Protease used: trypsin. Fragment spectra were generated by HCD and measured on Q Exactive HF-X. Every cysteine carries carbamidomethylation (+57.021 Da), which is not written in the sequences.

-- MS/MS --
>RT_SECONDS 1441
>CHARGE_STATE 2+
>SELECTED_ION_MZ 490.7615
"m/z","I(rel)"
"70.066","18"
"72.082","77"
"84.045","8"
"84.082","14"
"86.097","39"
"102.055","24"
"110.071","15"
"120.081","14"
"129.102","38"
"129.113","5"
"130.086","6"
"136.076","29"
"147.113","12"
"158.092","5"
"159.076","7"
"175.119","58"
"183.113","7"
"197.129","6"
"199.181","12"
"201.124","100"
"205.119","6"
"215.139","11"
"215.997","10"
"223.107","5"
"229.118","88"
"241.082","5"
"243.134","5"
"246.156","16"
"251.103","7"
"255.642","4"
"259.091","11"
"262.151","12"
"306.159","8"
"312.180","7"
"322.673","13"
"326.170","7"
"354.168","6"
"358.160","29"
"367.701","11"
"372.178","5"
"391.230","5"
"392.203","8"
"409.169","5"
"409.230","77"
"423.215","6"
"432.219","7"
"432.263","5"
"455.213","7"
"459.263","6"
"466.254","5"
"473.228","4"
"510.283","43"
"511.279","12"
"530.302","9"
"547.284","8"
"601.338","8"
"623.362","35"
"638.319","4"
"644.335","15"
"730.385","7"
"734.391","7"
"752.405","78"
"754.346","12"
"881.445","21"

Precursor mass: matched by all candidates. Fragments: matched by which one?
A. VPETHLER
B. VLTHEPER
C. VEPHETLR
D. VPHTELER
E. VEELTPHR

Choose E, VEELTPHR. Matched b and y ions per candidate: 4 for A, 2 for B, 5 for C, 3 for D and 10 for E.

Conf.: 99%
Identified fragments: 175.119 [y1], 312.180 [y2], 409.230 [y3], 510.283 [y4], 255.642 [y4^2], 623.362 [y5], 752.405 [y6], 881.445 [y7], 229.118 [b2], 358.160 [b3], 158.092 [y1-NH3], 392.203 [y3-NH3], 734.391 [y6-H2O], 367.701 [y6-H2O^2], 432.219 [y7-H2O^2], 201.124 [a2], 197.129 [int(LT-H2O)], 215.139 [int(LT)], 241.082 [int(EE-H2O)], 243.134 [int(EL)], 259.091 [int(EE)], 354.168 [int(EEL-H2O)], 372.178 [int(EEL)], 70.066 [Imm-P], 72.082 [Imm-V], 84.045 [Imm-E-H2O], 86.097 [Imm-L/I], 102.055 [Imm-E], 110.071 [Imm-H], 129.113 [Imm-R]